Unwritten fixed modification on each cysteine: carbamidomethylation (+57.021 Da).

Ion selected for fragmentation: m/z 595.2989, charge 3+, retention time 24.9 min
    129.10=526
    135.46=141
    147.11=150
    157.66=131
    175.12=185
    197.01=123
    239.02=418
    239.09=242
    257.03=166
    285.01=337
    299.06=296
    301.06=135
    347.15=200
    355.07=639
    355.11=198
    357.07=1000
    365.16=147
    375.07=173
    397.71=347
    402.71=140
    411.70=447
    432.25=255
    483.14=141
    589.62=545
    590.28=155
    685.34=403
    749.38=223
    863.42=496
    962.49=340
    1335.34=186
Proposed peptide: RASGAGGQHVNTTDSAVR
How sure: high
PTMs: none
Formula: C70H118N28O27
Theoretical neutral mass: 1782.8721 Da
Precursor error: +1.5 ppm
Cleavages seen: 6 of 17
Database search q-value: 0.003
Measured neutral mass: 1782.875 Da
Stretches of unproven order: R1-Q8, T12-D14, S15-V17
Identified fragments: y1 175.12, y4 432.25, y7 749.38, y8 863.42, y9 962.49, b8 685.34, b9²⁺ 411.70, parent-NH3³⁺ 589.62

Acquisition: Species listed for the study: Homo sapiens and Mus musculus. Protein digestion was performed with trypsin. MS instrument: Q Exactive.